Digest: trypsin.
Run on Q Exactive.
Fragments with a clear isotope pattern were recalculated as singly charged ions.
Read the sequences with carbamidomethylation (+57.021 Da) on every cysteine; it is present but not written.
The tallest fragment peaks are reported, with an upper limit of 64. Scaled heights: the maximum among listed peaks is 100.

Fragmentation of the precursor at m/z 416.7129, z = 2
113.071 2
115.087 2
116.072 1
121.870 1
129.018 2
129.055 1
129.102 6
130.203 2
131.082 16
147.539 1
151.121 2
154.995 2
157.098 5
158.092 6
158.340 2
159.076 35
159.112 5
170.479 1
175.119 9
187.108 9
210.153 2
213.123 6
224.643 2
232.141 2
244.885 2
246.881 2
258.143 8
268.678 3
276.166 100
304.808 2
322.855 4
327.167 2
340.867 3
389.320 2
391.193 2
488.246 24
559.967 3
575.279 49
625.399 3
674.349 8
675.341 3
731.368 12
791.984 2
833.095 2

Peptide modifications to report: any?
None.

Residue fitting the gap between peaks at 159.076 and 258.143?
Gap of 99.067 observed, consistent with residue mass 99.068 for valine (V).

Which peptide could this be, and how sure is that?
1. TGVSPDTR | near certain

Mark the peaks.
175.119: y1 +R; 276.166: y2 +T; 391.193: y3 +D; 488.246: y4 +P; 575.279: y5 +S; 674.349: y6 +V; 731.368: y7 +G; 159.076: b2 +TG; 258.143: b3 +V; 158.092: y1-NH3; 327.167: b4-H2O; 131.082: a2; 129.102: internal GV-CO; 157.098: internal GV; 159.112: internal VS-CO; 187.108: internal VS

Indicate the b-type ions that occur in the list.
b2 and b3.